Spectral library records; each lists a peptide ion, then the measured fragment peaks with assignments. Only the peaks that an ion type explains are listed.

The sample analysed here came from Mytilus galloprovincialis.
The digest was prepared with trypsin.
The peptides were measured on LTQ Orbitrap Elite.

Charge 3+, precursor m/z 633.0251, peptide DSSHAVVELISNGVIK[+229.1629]
<peaks>
938.463 : 21 "b9";
846.530 : 14 "y6";
825.376 : 82 "b8";
696.330 : 41 "b7";
645.450 : 23 "y4";
597.262 : 86 "b6";
569.268 : 12 "a6";
498.194 : 87 "b5";
489.359 : 100 "y2";
470.200 : 14 "a5";
427.157 : 37 "b4";
399.163 : 17 "a4";
376.276 : 82 "y1";
230.171 : 25 "cleaved tag";
201.124 : 12 "internal IS";
110.071 : 35 "imm(H)"
</peaks>
Match confidence: 0.99

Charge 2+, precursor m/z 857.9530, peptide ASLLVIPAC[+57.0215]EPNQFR
<peaks>
1330.647 : 11 "y11";
1231.592 : 21 "y10";
1118.503 : 100 "y9";
1101.474 : 8 "y9-NH3";
1021.448 : 16 "y8";
790.378 : 8 "y6";
661.342 : 40 "y5";
644.315 : 14 "y5-NH3";
458.172 : 15 "internal PAC[+57.0215]E";
385.245 : 15 "b4";
357.250 : 13 "a4";
340.161 : 15 "internal PNQ";
329.128 : 7 "internal PAC[+57.0215]";
314.206 : 9 "internal SLL";
272.160 : 34 "b3";
254.150 : 83 "b3-H2O";
227.175 : 10 "internal LL";
213.160 : 9 "internal LV";
212.103 : 8 "internal PN";
201.123 : 10 "internal SL";
199.180 : 7 "internal LL-CO";
185.165 : 9 "internal LV-CO";
175.119 : 13 "y1";
173.128 : 5 "internal SL-CO";
169.097 : 6 "internal PA";
159.076 : 5 "b2";
158.092 : 6 "y1-NH3";
141.102 : 6 "internal PA-CO";
133.043 : 5 "imm(C(cam))"
</peaks>
Match confidence: 0.99

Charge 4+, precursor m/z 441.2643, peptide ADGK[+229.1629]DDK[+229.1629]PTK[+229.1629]
<peaks>
1161.683 : 4 "y6";
931.632 : 5 "y4";
831.406 : 4 "b6";
574.375 : 34 "y3";
477.322 : 22 "y2";
376.275 : 22 "y1";
230.170 : 100 "cleaved tag";
187.071 : 12 "b2";
159.076 : 11 "a2"
</peaks>
Match confidence: 0.99